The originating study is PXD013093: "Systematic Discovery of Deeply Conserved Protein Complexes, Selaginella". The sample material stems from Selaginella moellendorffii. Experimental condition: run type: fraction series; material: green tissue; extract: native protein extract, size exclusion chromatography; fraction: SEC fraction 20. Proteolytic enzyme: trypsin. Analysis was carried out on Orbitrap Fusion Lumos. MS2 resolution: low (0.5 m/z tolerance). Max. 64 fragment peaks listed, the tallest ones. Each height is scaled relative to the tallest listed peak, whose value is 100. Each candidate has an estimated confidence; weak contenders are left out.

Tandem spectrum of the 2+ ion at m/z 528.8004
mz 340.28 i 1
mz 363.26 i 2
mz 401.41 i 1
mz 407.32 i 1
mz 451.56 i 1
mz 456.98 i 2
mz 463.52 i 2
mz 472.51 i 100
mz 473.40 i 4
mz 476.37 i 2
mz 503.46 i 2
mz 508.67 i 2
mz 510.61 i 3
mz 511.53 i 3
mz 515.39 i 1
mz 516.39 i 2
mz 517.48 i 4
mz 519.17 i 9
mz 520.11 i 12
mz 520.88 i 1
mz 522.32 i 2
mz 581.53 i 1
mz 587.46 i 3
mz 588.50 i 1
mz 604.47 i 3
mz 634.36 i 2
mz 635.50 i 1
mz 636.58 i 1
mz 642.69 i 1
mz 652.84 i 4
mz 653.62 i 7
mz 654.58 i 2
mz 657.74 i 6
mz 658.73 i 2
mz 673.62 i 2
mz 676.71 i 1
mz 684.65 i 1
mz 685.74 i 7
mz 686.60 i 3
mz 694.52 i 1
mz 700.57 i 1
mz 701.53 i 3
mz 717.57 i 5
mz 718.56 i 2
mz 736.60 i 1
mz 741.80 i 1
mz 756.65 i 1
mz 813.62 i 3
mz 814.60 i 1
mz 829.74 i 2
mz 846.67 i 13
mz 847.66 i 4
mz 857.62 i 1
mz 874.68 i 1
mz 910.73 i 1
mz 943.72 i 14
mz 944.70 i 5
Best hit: IPELQLSEK
Reliability: almost certain
Runners-up: none
PTMs: none
Formula: C47H81N11O16
Monoisotopic mass: 1055.5863 Da
Precursor mass error: -0.0 ppm
Backbone bonds with an ion: 5 of 8
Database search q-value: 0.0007
Observed mass: 1055.586 Da
Fragment assignments: [(476.37, "y4"), (604.47, "y5"), (717.57, "y6"), (846.67, "y7"), (943.72, "y8"), (472.51, "y8++"), (587.46, "y5-NH3"), (520.11, "prec-H2O++"), (588.50, "y5-NH3 isotope"), (718.56, "y6 isotope"), (847.66, "y7 isotope"), (944.70, "y8 isotope")]